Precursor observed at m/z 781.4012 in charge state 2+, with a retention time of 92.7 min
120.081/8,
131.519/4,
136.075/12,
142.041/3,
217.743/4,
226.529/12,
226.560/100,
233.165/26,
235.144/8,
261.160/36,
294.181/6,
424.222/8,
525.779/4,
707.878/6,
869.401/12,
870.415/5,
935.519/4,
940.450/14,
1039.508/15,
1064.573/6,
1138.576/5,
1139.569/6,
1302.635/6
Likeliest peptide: LFYVVASPDFEFK (99%)
Theoretical neutral mass: 1560.7864 Da
Precursor mass error: +0.9 ppm
Matched intensity: 43%
Bond coverage: 6 of 12
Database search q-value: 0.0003
Protein: ABC-type nitrate/sulfonate/bicarbonate transport system, periplasmic component (Ferpe_0283, H9UA81)
Organism: Fervidobacterium pennivorans
Measured neutral mass: 1560.788 Da
Residues whose order the peaks leave open: L1-F2, V5-A6, S7-F10, F12-K13
Labelled peaks: 261.160 (b2) | 233.165 (a2) | 1039.508 (y9) | 136.075 (imm Y) | 869.401 (y7) | 424.222 (b3) | 120.081 (imm F) | 294.181 (y2) | 1139.569 (b10) | 1138.576 (y10)

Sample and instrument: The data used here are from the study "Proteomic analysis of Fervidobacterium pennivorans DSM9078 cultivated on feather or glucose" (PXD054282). The sample was sourced from Fervidobacterium pennivorans DSM 9078. The proteins had been digested by trypsin. The instrument used was Orbitrap Exploris 480.